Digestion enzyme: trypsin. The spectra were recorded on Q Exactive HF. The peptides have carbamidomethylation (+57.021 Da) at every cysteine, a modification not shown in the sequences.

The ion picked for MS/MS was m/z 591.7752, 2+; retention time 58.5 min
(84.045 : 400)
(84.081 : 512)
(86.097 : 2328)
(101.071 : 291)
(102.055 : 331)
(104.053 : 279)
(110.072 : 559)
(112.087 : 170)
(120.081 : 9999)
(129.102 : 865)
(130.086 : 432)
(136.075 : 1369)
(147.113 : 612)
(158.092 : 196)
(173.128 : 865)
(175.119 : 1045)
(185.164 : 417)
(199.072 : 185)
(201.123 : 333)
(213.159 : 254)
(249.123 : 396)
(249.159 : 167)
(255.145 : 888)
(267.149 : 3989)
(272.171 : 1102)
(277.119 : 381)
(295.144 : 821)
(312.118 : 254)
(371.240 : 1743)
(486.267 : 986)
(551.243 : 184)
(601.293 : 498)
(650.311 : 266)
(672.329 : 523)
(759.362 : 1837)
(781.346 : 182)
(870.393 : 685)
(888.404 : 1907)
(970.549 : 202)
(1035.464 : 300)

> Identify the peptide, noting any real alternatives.
FFEASWMHK
Confidence: 0.95
Other contenders: none

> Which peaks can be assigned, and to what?
m/z 84.045: immonium E-H2O
m/z 84.081: immonium K-NH3
m/z 102.055: immonium E
m/z 104.053: immonium M
m/z 110.072: immonium H
m/z 120.081: immonium F
m/z 129.102: y1-H2O
m/z 130.086: y1-NH3
m/z 147.113: y1
m/z 249.123: internal FE-CO
m/z 267.149: a2
m/z 277.119: internal FE
m/z 295.144: b2
m/z 601.293: y4
m/z 759.362: y6
m/z 870.393: y7-H2O
m/z 888.404: y7
m/z 1035.464: y8

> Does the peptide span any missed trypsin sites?
No missed cleavages.

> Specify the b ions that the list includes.
b2.

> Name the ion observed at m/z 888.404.
Peak m/z 888.404 -> y7: the last 7 residues (EASWMHK), charge 1+.

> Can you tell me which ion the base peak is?
mz=120.081; ion=immonium F; description=the immonium ion of phenylalanine